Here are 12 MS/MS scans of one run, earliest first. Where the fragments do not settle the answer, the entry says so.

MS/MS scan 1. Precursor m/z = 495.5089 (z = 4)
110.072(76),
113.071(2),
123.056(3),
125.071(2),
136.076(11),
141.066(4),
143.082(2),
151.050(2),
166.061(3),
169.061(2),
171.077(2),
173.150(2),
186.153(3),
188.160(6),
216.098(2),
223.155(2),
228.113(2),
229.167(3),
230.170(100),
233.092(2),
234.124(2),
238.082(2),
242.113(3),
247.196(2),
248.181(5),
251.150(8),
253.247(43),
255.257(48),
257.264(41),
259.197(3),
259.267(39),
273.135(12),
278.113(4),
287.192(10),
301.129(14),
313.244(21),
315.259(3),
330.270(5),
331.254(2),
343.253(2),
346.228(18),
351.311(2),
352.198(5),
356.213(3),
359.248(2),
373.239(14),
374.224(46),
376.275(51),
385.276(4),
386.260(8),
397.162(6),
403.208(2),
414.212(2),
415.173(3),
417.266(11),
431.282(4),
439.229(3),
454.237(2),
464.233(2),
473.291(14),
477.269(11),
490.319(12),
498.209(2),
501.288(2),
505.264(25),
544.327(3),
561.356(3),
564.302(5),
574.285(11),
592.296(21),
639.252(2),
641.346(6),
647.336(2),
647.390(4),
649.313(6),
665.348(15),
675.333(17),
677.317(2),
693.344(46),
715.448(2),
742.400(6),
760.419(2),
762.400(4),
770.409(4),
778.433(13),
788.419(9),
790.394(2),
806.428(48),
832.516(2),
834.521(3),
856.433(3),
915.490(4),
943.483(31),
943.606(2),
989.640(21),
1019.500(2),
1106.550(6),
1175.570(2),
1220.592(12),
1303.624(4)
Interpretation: none found

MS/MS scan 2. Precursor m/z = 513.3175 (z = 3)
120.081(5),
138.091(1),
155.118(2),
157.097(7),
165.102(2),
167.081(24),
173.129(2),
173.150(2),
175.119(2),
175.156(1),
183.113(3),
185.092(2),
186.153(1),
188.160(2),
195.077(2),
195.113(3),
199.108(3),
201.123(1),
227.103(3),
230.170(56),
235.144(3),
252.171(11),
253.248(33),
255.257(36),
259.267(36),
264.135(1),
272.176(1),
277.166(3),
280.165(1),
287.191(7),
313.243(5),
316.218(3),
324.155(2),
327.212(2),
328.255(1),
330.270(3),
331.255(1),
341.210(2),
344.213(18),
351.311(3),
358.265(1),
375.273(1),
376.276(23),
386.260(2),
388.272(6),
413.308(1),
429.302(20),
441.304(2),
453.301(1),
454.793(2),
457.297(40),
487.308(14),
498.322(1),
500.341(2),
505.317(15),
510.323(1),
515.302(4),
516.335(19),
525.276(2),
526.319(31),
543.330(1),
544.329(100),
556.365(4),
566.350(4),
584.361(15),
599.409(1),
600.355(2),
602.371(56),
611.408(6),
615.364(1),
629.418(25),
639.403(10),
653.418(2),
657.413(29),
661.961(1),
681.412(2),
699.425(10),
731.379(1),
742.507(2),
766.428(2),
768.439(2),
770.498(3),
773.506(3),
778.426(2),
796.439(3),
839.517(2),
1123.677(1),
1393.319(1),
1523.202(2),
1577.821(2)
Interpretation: no reliable match

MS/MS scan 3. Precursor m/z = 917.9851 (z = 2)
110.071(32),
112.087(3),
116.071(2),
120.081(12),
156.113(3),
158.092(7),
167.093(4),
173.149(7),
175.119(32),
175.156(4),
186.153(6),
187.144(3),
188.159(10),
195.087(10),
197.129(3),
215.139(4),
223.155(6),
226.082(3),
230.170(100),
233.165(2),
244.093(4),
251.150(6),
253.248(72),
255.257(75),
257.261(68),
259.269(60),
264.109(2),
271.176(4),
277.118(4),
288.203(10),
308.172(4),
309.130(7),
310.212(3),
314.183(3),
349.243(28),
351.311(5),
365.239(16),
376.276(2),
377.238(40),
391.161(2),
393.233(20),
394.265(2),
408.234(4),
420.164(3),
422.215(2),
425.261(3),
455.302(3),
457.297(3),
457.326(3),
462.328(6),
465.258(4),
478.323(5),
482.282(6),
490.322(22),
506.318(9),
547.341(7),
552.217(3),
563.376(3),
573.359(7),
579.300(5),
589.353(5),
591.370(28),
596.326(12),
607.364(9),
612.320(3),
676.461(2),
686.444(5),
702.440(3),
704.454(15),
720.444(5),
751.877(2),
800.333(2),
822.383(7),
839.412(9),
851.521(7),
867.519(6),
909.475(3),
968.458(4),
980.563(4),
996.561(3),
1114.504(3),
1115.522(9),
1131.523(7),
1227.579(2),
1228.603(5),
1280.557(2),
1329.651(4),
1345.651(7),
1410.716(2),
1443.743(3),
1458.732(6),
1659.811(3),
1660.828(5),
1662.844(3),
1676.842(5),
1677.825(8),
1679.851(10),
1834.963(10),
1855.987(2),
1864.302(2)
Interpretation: no reliable match

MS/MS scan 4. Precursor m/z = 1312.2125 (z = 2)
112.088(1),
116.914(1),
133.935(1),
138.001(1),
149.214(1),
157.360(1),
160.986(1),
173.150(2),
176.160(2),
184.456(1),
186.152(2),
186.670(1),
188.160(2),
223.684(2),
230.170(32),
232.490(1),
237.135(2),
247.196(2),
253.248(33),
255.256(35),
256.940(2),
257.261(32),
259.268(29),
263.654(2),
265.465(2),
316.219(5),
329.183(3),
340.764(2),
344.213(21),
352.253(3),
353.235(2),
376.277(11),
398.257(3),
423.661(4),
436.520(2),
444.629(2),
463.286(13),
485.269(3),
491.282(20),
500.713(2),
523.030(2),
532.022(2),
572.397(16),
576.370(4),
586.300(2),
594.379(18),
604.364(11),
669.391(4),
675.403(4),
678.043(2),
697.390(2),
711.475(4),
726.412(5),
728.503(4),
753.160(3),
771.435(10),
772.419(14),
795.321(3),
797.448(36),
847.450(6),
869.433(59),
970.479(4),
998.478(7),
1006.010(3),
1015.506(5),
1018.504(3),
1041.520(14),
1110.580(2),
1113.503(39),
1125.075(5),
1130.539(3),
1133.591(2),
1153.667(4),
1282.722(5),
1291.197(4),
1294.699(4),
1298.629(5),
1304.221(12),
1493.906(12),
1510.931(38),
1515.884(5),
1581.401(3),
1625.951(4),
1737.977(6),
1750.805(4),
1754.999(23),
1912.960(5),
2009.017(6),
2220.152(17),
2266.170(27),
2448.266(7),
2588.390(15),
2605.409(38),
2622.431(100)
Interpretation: [+229.1629]-NFLAGDEDNVISQIQRPVK[+229.1629], carrying a sodium ion in place of a proton (+21.982 Da) at an undetermined site
Reliability: 0.90
Peaks accounted for: y1 376.277, y3 572.397, y4 728.503, y11 1510.931, y12 1625.951, y13 1754.999, b1 344.213, b2 491.282, b3 604.364, b4 675.403, b6 869.433, b7 998.478, b8 1113.503, y4-NH3 711.475, y11-NH3 1493.906, y13-NH3 1737.977, a1 316.219, a2 463.286, a3 576.370, a7 970.479, int ISQ 329.183, imm. R-NH3 112.088, whole tag 230.170

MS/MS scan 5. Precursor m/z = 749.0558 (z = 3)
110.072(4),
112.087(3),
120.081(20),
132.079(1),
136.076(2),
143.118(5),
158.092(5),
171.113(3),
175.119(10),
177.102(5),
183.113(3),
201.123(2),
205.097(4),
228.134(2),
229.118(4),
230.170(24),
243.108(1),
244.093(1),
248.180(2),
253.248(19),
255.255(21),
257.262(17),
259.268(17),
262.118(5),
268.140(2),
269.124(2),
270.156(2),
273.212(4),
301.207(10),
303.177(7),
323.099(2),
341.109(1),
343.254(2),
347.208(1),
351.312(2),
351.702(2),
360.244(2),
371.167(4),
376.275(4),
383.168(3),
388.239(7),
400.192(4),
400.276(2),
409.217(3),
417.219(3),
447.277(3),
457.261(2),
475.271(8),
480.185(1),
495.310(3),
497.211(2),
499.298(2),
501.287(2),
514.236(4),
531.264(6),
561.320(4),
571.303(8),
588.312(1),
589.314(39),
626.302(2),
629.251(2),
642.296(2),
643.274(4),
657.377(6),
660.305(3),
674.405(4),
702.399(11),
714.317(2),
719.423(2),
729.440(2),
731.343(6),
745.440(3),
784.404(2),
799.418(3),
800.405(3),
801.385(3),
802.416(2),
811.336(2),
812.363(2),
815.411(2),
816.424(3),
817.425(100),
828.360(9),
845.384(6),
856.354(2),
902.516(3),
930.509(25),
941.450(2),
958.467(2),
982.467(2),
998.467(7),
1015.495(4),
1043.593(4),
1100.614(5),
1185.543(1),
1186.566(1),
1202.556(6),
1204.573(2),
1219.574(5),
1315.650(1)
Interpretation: not identified

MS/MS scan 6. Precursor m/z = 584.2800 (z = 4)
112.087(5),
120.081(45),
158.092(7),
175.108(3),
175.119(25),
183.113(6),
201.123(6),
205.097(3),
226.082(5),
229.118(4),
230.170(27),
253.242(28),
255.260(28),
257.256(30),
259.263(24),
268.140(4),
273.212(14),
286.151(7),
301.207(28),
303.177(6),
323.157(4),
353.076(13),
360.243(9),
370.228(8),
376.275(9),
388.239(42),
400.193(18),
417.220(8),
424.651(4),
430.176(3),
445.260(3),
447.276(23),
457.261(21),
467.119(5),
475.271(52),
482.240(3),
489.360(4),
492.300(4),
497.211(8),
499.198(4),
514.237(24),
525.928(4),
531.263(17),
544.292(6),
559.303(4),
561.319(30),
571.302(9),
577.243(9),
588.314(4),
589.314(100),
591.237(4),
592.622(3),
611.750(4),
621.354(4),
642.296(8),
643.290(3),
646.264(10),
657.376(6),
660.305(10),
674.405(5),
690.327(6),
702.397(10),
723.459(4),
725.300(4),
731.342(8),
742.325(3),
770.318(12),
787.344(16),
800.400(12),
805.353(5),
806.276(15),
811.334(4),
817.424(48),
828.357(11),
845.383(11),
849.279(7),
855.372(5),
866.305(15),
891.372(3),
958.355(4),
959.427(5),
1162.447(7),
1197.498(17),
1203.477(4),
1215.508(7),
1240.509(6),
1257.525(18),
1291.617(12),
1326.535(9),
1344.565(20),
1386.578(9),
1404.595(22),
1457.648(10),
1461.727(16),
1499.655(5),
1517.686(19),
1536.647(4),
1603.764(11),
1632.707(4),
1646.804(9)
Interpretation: no reliable match

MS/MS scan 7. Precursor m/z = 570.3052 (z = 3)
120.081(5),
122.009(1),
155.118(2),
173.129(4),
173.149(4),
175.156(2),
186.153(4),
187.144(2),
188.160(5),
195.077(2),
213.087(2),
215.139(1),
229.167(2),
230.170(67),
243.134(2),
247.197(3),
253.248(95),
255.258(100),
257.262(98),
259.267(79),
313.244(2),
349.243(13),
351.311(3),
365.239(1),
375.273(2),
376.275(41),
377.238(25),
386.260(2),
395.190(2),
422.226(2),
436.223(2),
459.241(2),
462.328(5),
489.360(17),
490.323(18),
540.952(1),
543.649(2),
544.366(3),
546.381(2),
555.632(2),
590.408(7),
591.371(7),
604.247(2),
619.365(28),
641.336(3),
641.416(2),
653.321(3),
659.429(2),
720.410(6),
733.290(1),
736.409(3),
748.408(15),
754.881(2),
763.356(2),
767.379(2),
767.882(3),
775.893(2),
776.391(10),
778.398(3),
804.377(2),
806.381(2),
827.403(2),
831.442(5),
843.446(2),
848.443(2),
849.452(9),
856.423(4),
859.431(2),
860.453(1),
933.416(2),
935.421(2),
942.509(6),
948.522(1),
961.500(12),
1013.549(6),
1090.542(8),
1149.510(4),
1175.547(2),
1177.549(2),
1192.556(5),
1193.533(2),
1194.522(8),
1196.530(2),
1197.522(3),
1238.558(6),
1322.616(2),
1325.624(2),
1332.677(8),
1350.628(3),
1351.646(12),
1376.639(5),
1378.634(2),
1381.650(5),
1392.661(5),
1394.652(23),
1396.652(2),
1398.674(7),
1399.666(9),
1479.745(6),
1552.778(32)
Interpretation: no confident match

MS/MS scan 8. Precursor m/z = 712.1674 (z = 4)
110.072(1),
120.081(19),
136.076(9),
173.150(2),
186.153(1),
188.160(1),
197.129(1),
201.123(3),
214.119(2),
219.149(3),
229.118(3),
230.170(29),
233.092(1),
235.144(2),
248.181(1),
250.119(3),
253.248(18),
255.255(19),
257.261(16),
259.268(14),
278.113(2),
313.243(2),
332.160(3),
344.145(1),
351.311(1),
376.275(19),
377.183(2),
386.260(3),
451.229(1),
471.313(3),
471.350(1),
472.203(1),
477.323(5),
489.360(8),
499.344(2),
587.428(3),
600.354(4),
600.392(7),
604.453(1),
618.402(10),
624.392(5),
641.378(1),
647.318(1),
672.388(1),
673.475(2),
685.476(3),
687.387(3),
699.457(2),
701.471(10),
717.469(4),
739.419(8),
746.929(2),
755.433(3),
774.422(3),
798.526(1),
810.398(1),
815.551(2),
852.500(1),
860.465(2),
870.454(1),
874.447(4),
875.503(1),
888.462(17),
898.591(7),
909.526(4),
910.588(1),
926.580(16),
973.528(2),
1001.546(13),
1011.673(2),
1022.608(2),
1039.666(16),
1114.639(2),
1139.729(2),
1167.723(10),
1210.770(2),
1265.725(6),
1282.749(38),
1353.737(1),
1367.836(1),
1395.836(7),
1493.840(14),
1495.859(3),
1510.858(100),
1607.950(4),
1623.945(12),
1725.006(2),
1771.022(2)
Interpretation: unknown

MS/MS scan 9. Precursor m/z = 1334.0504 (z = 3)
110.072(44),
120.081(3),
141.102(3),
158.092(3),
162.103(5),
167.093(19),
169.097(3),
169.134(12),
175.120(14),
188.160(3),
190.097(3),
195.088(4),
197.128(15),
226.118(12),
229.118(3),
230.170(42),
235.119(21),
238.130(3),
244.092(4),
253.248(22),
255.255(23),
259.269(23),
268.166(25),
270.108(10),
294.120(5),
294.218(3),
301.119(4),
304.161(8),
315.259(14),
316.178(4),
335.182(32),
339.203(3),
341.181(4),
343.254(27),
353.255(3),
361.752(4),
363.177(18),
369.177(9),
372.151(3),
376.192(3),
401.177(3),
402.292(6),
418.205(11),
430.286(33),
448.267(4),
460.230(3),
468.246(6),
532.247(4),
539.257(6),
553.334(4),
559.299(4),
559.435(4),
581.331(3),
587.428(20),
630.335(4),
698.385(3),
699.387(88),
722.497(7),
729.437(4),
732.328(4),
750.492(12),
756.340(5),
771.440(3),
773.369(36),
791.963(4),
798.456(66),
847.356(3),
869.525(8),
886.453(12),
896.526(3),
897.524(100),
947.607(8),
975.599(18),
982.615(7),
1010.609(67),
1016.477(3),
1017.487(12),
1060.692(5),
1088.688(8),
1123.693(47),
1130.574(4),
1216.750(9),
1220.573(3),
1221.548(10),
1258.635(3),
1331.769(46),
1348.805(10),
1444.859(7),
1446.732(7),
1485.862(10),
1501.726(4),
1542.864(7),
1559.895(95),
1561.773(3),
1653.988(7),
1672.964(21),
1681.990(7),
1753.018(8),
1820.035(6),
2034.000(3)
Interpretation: [+229.1629]-LSPGDVVIIPAGHPVAITASSNLN[+0.9840]LLGFGINAENNER
Reliability: 0.30
Peaks accounted for: y1 175.120, y2 304.161, y3 418.205, y4 532.247, y6 732.328, y9 1016.477, y11 1220.573, y13 1446.732, y14 1561.773, y19 2034.000, b1 343.254, b2 430.286, b5 699.387, b6 798.456, b7 897.524, b8 1010.609, b9 1123.693, b12 1348.805, b13 1485.862, b14++ 791.963, b15 1681.990, b16 1753.018, y1-NH3 158.092, y3-NH3 401.177, a1 315.259, a2 402.292, a7 869.525, a8 982.615, a15 1653.988, int PA-CO 141.102, int GH-CO 167.093, int PA 169.097, int PV-CO 169.134, int GH 195.088, int PV 197.128, int PAG 226.118, int LN[+0.9840] 229.118, int HP 235.119, int EN 244.092, int PVA 268.166, int PGD 270.108, int IPAG 339.203, int PAGH 363.177, int PGDV 369.177, int PAGHP 460.230, int PGDVV 468.246, int PVAITA 553.334, int PAGHPV 559.299, int PGDVVI 581.331, imm. H 110.072, imm. F 120.081, whole tag 230.170

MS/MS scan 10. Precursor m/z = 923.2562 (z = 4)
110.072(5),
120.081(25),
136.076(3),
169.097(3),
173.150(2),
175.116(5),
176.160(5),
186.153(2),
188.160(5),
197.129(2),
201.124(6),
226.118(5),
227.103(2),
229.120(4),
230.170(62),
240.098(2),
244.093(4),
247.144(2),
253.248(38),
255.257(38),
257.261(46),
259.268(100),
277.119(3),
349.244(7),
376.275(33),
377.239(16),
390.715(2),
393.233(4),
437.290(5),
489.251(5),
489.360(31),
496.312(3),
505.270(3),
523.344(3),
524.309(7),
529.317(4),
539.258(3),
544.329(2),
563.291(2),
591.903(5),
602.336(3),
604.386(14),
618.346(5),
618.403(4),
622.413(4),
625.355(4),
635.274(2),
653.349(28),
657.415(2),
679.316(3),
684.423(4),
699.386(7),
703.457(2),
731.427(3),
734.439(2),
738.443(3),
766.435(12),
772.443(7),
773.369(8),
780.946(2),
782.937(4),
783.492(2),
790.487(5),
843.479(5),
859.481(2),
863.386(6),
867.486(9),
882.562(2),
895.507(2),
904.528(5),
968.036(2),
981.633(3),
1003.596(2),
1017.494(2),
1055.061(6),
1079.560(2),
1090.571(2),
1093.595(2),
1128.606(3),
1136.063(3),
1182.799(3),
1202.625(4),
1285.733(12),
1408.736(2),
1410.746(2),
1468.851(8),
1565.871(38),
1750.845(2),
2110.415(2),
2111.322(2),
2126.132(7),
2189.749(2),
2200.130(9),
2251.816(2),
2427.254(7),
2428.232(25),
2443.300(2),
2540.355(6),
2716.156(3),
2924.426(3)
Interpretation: [+229.1629]-FFELTPEK[+229.1629]NQQLQDLDLFVNSVDLK[+229.1629] + a sodium ion in place of a proton (+21.982 Da) (site open)
Reliability: 0.45
Close rivals: [+229.1629]-FFEITPEK[+229.1629]NQQLQDLDIFVNSVDIK[+229.1629], carrying a sodium ion in place of a proton (+21.982 Da) at an undetermined site (prob. 0.45)
Peaks accounted for for the leading candidate: y1 376.275, y2 489.360, y3 604.386, y4 703.457, y5 790.487, y6 904.528, y7 1003.596, y16 2126.132, b1 377.239, b2 524.309, b3 653.349, b4 766.435, b5 867.486, b9++ 782.937, b16 2427.254, b17 2540.355, y16-NH3++ 1055.061, a1 349.244, a2 496.312, a3 625.355, a4 738.443, imm. F 120.081, whole tag 230.170

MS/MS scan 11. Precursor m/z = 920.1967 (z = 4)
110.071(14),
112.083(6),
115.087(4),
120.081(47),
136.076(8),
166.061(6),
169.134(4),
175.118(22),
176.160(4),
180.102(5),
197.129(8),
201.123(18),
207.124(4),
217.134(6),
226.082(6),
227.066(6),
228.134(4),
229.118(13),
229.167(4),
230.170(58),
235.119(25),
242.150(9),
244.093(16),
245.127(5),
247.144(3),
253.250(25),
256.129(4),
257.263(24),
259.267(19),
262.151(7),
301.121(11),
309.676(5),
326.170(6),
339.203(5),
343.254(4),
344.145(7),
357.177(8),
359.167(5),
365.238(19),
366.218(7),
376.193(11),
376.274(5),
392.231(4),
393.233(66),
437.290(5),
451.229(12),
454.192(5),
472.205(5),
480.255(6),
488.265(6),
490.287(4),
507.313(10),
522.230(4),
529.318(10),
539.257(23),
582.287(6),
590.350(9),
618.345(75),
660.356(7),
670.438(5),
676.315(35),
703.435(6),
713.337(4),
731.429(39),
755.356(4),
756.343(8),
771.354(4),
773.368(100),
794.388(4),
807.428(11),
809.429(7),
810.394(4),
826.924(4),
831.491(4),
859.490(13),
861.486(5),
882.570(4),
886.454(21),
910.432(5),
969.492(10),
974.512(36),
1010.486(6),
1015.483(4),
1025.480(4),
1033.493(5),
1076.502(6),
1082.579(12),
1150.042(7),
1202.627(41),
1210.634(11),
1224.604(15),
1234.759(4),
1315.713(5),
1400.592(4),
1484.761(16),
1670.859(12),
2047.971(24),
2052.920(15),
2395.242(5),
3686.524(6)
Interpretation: [+229.1629]-YPQLQDLDLFVSC[+45.9877]VEINEGALM[+15.9949]LPHYNSR + a sodium ion in place of a proton (+21.982 Da) (site open)
Reliability: 0.40
Peaks accounted for: y1 175.118, y2 262.151, y3 376.193, y4 539.257, y5 676.315, y6 773.368, y7 886.454, y8 1033.493, b1 393.233, b2 490.287, b3 618.345, b4 731.429, b5 859.490, b6 974.512, b8 1224.604, b10 1484.761, b12 1670.859, b15 2047.971, y2-NH3 245.127, y3-NH3 359.167, y4-NH3 522.230, y6-H2O 755.356, y6-NH3 756.343, y8-CH4SO 969.492, y8-H2O 1015.483, y9-CH4SO 1082.579, y11-CH4SO 1210.634, a1 365.238, a3 590.350, a4 703.435, a5 831.491, int DL-CO 201.123, int PH-CO 207.124, int IN 228.134, int DL 229.118, int PH 235.119, int QL 242.150, int QD 244.093, int FV 247.144, int PQL 339.203, int LQD 357.177, int PQLQD 582.287, imm. H 110.071, imm. F 120.081, imm. Y 136.076, whole tag 230.170

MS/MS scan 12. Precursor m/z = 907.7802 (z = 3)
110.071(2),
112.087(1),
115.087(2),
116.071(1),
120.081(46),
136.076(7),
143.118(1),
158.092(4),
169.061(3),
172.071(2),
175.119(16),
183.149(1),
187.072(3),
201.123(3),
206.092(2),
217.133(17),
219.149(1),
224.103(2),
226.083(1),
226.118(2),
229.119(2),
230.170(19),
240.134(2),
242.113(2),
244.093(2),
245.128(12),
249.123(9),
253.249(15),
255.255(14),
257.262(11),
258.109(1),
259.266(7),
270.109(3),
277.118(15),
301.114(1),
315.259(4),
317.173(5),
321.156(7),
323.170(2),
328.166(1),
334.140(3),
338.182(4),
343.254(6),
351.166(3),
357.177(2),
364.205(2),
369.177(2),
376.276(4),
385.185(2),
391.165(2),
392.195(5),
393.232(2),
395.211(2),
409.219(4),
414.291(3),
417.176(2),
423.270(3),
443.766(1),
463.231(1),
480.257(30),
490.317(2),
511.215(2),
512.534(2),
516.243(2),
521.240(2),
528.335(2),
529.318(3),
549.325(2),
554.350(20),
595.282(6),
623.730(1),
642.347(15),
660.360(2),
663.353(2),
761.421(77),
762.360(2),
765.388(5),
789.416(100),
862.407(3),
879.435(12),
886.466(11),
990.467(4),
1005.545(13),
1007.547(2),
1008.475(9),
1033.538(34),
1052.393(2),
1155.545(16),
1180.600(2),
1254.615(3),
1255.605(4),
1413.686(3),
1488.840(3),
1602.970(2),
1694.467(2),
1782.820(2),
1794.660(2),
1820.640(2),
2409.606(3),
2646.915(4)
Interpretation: not identified

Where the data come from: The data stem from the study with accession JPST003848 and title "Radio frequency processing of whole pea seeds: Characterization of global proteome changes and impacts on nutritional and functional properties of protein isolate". This one is from Lathyrus oleraceus subsp. oleraceus. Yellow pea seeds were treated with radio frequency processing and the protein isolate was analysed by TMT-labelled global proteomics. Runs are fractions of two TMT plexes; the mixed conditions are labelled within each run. Conditions of this sample: material: seed protein isolate. Proteins were cut into peptides with trypsin. Note that the instrument was Q Exactive.